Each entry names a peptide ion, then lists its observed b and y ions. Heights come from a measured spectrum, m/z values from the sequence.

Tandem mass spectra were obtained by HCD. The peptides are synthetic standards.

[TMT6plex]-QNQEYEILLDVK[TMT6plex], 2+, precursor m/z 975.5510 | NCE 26
[358.229,17] (b1)
[376.276,36] (y1)
[472.272,6] (b2)
[475.344,100] (y2)
[590.371,22] (y3)
[600.330,8] (b3)
[703.455,15] (y4)
[729.373,17] (b4)
[816.539,18] (y5)
[892.436,10] (b5)
[929.623,12] (y6)
[1021.479,18] (b6)
[1058.666,7] (y7)
[1134.563,18] (b7)
[1221.729,10] (y8)
[1247.647,16] (b8)
[1350.772,5] (y9)
[1360.731,13] (b9)
[1475.758,55] (b10)
[1478.830,3] (y10)
[1574.826,11] (b11)
[1592.873,9] (y11)

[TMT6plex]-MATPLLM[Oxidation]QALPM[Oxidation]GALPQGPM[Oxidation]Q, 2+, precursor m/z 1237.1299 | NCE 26
[294.112,2] (y2)
[391.165,11] (y3)
[432.248,1] (b2)
[448.186,21] (y4)
[533.295,7] (b3)
[576.245,1] (y5)
[673.297,100] (y6)
[743.432,3] (b5)
[786.381,10] (y7)
[856.516,4] (b6)
[914.440,1] (y9)
[1003.552,2] (b7)
[1131.610,4] (b8)
[1158.528,25] (y11)
[1202.647,9] (b9)
[1271.612,2] (y12)
[1315.732,51] (b10)
[1559.820,2] (b12)
[1687.878,3] (b14)
[1800.962,15] (b15)

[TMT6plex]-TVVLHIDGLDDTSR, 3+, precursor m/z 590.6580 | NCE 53
[175.119,23] (y1)
[262.151,5] (y2)
[331.218,66] (b1)
[363.199,21] (y3)
[430.286,100] (b2)
[478.226,8] (y4)
[529.355,67] (b3)
[593.253,1] (y5)
[642.439,13] (b4)
[763.358,5] (y7)
[878.385,1] (y8)